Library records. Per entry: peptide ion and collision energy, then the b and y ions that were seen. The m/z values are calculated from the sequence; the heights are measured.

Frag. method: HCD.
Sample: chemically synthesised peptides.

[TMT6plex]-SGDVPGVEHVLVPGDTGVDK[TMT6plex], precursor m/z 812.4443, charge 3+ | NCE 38
317.202,0.020 <b1>
376.276,0.490 <y1>
489.251,0.320 <b3>
491.303,0.130 <y2>
509.274,0.040 <y8++>
554.285,1.000 <b9++>
588.319,0.320 <b4>
603.819,0.270 <b10++>
647.393,0.070 <y4>
660.361,0.080 <b11++>
742.393,0.110 <b6>
748.440,0.120 <y5>
841.462,0.110 <b7>
863.467,0.020 <y6>
920.489,0.040 <y7>
970.504,0.380 <b8>
1017.541,0.300 <y8>
1107.563,0.020 <b9>
1116.610,0.030 <y9>
1229.694,0.020 <y10>

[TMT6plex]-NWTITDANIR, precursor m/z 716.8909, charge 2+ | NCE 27
175.119,0.200 <y1>
288.203,0.040 <y2>
344.213,0.230 <b1>
473.283,1.000 <y4>
530.292,0.140 <b2>
588.310,0.020 <y5>
631.340,0.110 <b3>
689.358,0.080 <y6>
744.424,0.140 <b4>
802.442,0.070 <y7>
845.472,0.060 <b5>
903.489,0.140 <y8>
960.499,0.540 <b6>
1031.536,0.030 <b7>
1089.569,0.090 <y9>
1145.579,0.090 <b8>
1258.663,0.040 <b9>

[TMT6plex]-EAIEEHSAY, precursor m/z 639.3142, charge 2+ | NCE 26
182.081,0.070 <y1>
340.150,0.020 <y3>
359.213,0.020 <b1>
430.250,0.030 <b2>
469.743,0.730 <b6++>
477.209,0.070 <y4>
513.259,1.000 <b7++>
543.334,0.060 <b3>
548.777,0.560 <b8++>
606.252,0.050 <y5>
672.377,0.220 <b4>
801.419,0.550 <b5>
938.478,0.100 <b6>

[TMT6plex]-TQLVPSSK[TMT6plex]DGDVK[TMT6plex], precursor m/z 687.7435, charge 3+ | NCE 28
331.218,0.170 <b1>
376.276,0.120 <y1>
459.276,0.150 <b2>
475.344,0.580 <y2>
560.342,0.040 <y6++>
572.361,0.280 <b3>
603.858,0.070 <y7++>
647.393,0.380 <y4>
650.405,0.110 <b8++>
671.429,0.500 <b4>
695.901,1.000 <y9++>
707.919,0.560 <b9++>
745.435,0.230 <y10++>
762.419,0.060 <y5>
793.943,0.510 <b11++>
801.977,0.090 <y11++>
843.477,0.050 <b12++>
866.006,0.080 <y12++>
1390.794,0.040 <y9>

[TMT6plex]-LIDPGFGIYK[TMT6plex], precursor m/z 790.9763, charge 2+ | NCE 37
343.254,0.410 <b1>
376.276,0.190 <y1>
456.338,0.180 <b2>
505.797,0.010 <y7++>
539.339,0.250 <y2>
571.365,1.000 <b3>
652.423,0.040 <y3>
709.445,0.140 <y4>
725.440,0.040 <b5>
856.513,0.080 <y5>
872.508,0.030 <b6>
913.534,0.070 <y6>
929.529,0.070 <b7>
1010.587,0.780 <y7>
1042.613,0.040 <b8>
1125.614,0.070 <y8>
1205.677,0.020 <b9>
1238.698,0.040 <y9>

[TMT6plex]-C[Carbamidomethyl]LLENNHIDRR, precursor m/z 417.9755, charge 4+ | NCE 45
166.114,0.030 <y2++>
175.119,0.410 <y1>
280.169,0.010 <y4++>
331.220,0.070 <y2>
348.699,0.020 <y5++>
390.201,1.000 <b1>
462.742,0.010 <y7++>
503.285,0.200 <b2>
616.369,0.030 <b3>

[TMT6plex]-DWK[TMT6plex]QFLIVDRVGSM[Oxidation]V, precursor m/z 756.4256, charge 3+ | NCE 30
345.197,0.333 <b1>
444.771,0.167 <b3++>
508.800,0.500 <b4++>
582.334,0.833 <b5++>
638.876,1.000 <b6++>
664.345,0.333 <y6>
695.418,0.667 <b7++>
744.953,0.167 <b8++>
802.466,0.667 <b9++>
878.440,0.167 <y8>
930.051,0.167 <b11++>
962.040,0.167 <y14++>
991.524,0.167 <y9>

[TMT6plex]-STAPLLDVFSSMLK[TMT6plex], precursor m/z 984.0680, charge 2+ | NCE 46
317.202,0.690 <b1>
376.276,0.530 <y1>
418.250,1.000 <b2>
489.287,0.900 <b3>
489.360,0.220 <y2>
586.340,0.150 <b4>
620.400,0.100 <y3>
699.424,0.290 <b5>
707.432,0.120 <y4>
794.464,0.140 <y5>
812.508,0.080 <b6>
927.535,0.440 <b7>
941.533,0.100 <y6>
1026.603,0.050 <b8>
1040.601,0.050 <y7>
1155.628,0.030 <y8>
1173.672,0.020 <b9>
1260.704,0.020 <b10>
1268.712,0.010 <y9>

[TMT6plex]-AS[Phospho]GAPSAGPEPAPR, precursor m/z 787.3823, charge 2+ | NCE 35
175.119,0.090 <y1>
272.172,0.150 <y2>
301.207,0.320 <b1>
343.209,0.020 <y3>
440.262,1.000 <y4>
468.206,0.080 <b2>
489.754,0.020 <y10++>
525.227,0.040 <b3>
596.264,0.260 <b4>
666.357,0.060 <y6>
723.378,0.160 <y7>
794.416,0.060 <y8>
851.386,0.020 <b7>
881.448,0.030 <y9>
908.408,0.040 <b8>
978.500,0.420 <y10>
1049.537,0.060 <y11>
1106.559,0.240 <y12>
1134.503,0.070 <b10>

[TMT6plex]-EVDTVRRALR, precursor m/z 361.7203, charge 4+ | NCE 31
175.119,0.200 <y1>
257.508,0.040 <y6+++>
258.174,0.060 <y4++>
288.203,0.050 <y2>
291.191,1.000 <y7+++>
329.533,0.020 <y8+++>
336.225,0.020 <y5++>
359.213,0.620 <b1>
362.556,0.150 <y9+++>
423.921,0.020 <b9+++>
436.283,0.050 <y7++>
458.281,0.240 <b2>
493.796,0.060 <y8++>
543.331,0.080 <y9++>
573.308,0.710 <b3>
635.377,0.010 <b9++>
674.356,0.030 <b4>

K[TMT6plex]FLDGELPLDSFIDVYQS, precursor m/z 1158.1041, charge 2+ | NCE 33
234.108,0.100 <y2>
397.172,0.090 <y3>
505.334,0.080 <b2>
618.418,0.110 <b3>
621.868,0.030 <b9++>
722.898,0.080 <b11++>
733.445,0.270 <b4>
796.432,0.050 <b12++>
919.509,0.440 <b6>
1032.593,1.000 <b7>
1242.729,0.090 <b9>
1357.756,0.110 <b10>

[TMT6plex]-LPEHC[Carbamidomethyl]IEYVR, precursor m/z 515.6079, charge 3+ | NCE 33
175.119,0.210 <y1>
274.187,0.040 <y2>
343.254,0.350 <b1>
353.708,0.570 <b4++>
433.723,0.390 <b5++>
437.251,0.200 <y3>
440.307,0.030 <b2>
488.737,0.140 <y7++>
490.265,0.060 <b6++>
554.787,0.130 <b7++>
566.293,0.540 <y4>
569.350,1.000 <b3>
601.785,0.080 <y9++>
636.318,0.040 <b8++>
679.377,0.510 <y5>
706.409,0.210 <b4>
839.408,0.520 <y6>
976.467,0.020 <y7>

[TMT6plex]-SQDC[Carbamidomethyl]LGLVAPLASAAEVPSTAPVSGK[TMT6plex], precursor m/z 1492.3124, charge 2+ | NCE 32
317.202,0.020 <b1>
376.276,0.050 <y1>
433.297,0.080 <y2>
445.261,0.050 <b2>
520.329,0.160 <y3>
560.288,0.250 <b3>
619.398,0.010 <y4>
716.450,0.540 <y5>
720.318,0.080 <b4>
787.488,0.140 <y6>
833.402,0.150 <b5>
888.535,0.060 <y7>
890.424,0.120 <b6>
1003.508,0.350 <b7>
1072.620,1.000 <y9>
1102.576,0.540 <b8>
1171.688,0.140 <y10>
1173.614,0.560 <b9>
1270.666,0.010 <b10>
1300.731,0.060 <y11>
1371.768,0.060 <y12>
1383.750,0.060 <b11>
1442.805,0.040 <y13>
1454.787,0.050 <b12>
1529.837,0.040 <y14>
1541.819,0.020 <b13>
1600.874,0.030 <y15>
1612.857,0.020 <b14>
1683.894,0.010 <b15>
1811.011,0.090 <y17>
1812.936,0.040 <b16>
1882.048,0.040 <y18>
1912.005,0.070 <b17>
1981.117,0.010 <y19>